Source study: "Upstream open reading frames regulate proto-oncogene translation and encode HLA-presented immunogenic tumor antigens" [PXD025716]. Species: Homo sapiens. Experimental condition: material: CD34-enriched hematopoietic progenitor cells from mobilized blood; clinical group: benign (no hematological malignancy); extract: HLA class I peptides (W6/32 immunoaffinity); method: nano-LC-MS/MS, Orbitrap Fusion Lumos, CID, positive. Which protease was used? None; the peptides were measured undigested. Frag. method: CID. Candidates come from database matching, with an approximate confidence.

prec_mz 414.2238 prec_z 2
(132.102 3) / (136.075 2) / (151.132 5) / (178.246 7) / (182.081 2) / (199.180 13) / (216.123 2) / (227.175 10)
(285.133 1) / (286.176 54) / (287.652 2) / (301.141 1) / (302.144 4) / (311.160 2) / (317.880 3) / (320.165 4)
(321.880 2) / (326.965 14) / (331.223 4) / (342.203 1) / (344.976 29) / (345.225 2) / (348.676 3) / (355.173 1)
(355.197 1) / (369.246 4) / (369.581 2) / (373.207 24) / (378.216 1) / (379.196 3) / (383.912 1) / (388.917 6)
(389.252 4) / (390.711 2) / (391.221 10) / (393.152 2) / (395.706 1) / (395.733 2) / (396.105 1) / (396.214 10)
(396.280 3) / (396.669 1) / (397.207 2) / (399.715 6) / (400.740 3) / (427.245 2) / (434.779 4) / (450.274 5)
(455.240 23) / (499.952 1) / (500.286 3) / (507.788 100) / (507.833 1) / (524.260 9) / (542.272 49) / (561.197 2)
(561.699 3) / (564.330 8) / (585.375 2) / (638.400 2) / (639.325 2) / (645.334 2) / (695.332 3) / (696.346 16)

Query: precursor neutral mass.
M = (m/z − 1.00728) × 2 = 826.433 Da.

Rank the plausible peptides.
{"FHGISPGL": 0.99}

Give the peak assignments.
- y3, 286.176
- b5, 542.272
- y4, 373.207
- b4, 455.240
- b7, 696.346
- b5-18, 524.260
- b6^2+, 320.165
- y1, 132.102
- b7^2+, 348.676
- a4, 427.245
- b6-18^2+, 311.160
- b6, 639.325
- b2, 285.133
- y4-18, 355.197

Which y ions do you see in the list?
y1, y3 and y4.

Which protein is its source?
Zinc finger and BTB domain-containing protein 4 (ZBTB4, Q9P1Z0), residues 387 to 394.

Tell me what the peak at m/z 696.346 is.
At m/z 696.346 the ion is b7, which denotes the first 7 residues (FHGISPG), charge 1+.